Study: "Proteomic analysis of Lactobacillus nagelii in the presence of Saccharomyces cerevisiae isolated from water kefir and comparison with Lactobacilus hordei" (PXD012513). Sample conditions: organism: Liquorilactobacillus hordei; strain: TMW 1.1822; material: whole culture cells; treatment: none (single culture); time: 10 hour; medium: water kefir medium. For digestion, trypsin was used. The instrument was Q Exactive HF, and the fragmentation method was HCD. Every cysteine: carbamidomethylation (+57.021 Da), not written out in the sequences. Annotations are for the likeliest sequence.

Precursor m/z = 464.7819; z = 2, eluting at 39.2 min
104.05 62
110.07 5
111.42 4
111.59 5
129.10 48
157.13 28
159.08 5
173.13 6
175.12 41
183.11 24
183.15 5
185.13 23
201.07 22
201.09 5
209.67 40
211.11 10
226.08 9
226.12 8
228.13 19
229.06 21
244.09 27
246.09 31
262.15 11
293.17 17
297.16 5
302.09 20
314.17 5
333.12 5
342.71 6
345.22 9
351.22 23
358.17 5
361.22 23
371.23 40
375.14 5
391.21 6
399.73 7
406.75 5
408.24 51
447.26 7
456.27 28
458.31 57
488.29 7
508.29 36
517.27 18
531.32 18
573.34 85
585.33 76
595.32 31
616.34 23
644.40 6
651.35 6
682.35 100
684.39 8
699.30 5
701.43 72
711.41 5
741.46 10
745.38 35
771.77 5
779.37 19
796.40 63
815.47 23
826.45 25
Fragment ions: {"175.12": "y1", "345.22": "y3", "458.31": "y4", "573.34": "y5", "701.43": "y6", "351.22": "y6(2+)", "815.47": "y7", "408.24": "y7(2+)", "228.13": "b2", "342.71": "y6-NH3(2+)", "399.73": "y7-NH3(2+)", "211.11": "b2-NH3", "456.27": "precursor-NH3(2+)", "358.17": "int. NKD"}
Call: LNKDLGLR
Reliability: 0.99
Calculated mass: 927.5502 Da | Backbone bonds with an ion: 6 of 7 | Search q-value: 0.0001 | Order taken from the database: G6-L7
Probably co-isolated: MNSSFVSR, charge 2, m/z 464.22; its peaks: b2 246.09, y2 262.15, b3 333.12, y3 361.22, y4 508.29, y5 595.32, y6 682.35, y7 796.40